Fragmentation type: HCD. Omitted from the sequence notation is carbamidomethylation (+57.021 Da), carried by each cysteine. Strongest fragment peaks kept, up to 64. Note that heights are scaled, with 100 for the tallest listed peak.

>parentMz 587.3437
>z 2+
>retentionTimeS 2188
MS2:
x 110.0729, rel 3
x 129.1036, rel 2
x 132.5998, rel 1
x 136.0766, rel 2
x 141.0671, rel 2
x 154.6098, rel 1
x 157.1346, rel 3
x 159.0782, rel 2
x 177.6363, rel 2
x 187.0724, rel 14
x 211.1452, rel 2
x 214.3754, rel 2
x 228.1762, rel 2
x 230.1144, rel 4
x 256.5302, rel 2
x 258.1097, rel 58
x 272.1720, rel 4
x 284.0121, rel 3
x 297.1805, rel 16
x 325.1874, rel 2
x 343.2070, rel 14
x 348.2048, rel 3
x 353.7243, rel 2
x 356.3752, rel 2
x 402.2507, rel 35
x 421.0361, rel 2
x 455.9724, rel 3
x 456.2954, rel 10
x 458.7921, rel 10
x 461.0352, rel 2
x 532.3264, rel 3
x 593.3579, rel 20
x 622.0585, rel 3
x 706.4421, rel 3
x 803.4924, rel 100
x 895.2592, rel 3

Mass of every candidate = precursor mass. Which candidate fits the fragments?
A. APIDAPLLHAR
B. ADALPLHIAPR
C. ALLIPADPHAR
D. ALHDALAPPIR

Answer: B
Matched b and y ion counts: 2 for A, 12 for B, 0 for C and 0 for D.

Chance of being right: 0.99
Labelled peaks:
y7+ 803.4924
b3+ 258.1097
y7++ 402.2507
y5+ 593.3579
y5++ 297.1805
y3+ 343.2070
b2+ 187.0724
y8++ 458.7921
y4+ 456.2954
a3+ 230.1144
y2+ 272.1720
immonium H 110.0729
y6+ 706.4421
PLHIA internal 532.3264
PLH internal 348.2048
y6++ 353.7243
LP internal 211.1452
a2+ 159.0782